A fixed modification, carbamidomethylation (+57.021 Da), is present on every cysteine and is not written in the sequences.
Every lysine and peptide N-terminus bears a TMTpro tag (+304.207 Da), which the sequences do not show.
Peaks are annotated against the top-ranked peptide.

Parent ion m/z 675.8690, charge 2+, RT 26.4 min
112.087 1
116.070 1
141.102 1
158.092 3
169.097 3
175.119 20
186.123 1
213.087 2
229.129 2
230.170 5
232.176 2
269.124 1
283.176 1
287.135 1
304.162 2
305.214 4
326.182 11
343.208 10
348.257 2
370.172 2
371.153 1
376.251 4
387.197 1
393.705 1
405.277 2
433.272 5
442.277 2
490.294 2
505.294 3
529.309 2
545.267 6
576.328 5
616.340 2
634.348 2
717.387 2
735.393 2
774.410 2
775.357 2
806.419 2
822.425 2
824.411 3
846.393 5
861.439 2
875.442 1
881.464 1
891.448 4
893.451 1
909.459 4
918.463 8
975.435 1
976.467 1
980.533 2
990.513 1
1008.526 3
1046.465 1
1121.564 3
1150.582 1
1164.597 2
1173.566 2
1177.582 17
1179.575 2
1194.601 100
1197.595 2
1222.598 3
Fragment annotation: 112.087 imm. R-17, 158.092 y1-17, 175.119 y1, 229.129 y2-17, 305.214 cleaved tag, 326.182 y3-17, 343.208 y3, 405.277 a1, 433.272 b1, 442.277 y4, 490.294 b2, 529.309 y5, 616.340 y6, 634.348 b4, 717.387 y7, 735.393 b5, 774.410 y8, 822.425 b6, 861.439 y9, 881.464 a7, 891.448 b7-18, 909.459 b7, 918.463 y10, 980.533 a8, 990.513 b8-18, 1008.526 b8
Candidate: QGSGTSSVPAR, probability 0.99
Mods: only the fixed ones
Calculated monoisotopic mass: 1349.7224 Da
Share of listed intensity explained: 34%
Bond coverage: 9 of 10
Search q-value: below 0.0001

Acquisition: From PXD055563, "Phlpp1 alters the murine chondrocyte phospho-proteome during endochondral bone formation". Sampled organism(s): Mus musculus. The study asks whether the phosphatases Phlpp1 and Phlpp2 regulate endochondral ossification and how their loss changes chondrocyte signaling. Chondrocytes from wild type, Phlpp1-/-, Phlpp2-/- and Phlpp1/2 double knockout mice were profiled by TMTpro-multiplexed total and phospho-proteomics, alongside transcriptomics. Sample conditions: material: chondrocytes; extract: total protein (unenriched); fraction: 05. The protease used was trypsin. The instrument in this experiment was Orbitrap Fusion Lumos.